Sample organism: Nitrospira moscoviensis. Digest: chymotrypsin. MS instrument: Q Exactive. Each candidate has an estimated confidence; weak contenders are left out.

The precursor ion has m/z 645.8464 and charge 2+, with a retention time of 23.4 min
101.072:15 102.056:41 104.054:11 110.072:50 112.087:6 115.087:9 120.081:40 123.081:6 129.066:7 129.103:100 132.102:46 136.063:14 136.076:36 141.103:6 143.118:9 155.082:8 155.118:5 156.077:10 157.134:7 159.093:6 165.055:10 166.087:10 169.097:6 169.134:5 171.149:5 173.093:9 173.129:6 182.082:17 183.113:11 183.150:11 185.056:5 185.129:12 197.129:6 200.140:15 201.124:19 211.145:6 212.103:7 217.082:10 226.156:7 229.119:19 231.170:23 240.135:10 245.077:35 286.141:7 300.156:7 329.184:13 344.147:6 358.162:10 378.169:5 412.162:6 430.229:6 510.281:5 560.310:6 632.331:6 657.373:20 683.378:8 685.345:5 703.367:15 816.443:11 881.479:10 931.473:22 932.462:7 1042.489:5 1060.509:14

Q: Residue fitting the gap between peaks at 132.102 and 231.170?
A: gap=99.068; residue=valine (V); residue mass=99.068

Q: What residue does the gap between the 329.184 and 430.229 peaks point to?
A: For a gap of 101.045, the match is threonine (T), with residue mass 101.048.

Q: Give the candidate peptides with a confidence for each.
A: AKETTTALDEVL
Probability: 99%

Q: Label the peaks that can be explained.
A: y1 = 132.10 | Imm-E = 102.06 | y2 = 231.17 | b9 = 931.47 | b2 = 200.14 | b7 = 703.37 | b10 = 1060.51 | b3 = 329.18 | b8 = 816.44 | b2-NH3 = 183.11 | int(LDE) = 358.16 | int(ALD) = 300.16 | b6 = 632.33 | b4 = 430.23 | int(DEV) = 344.15 | b10-H2O = 1042.49 | b7-H2O = 685.35

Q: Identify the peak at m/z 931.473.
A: That's b9 at m/z 931.473, in other words the first 9 residues (AKETTTALD), charge 1+.

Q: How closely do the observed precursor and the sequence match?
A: +5.3 ppm, based on a calculated m/z of 645.8430.

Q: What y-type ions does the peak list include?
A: y1 and y2.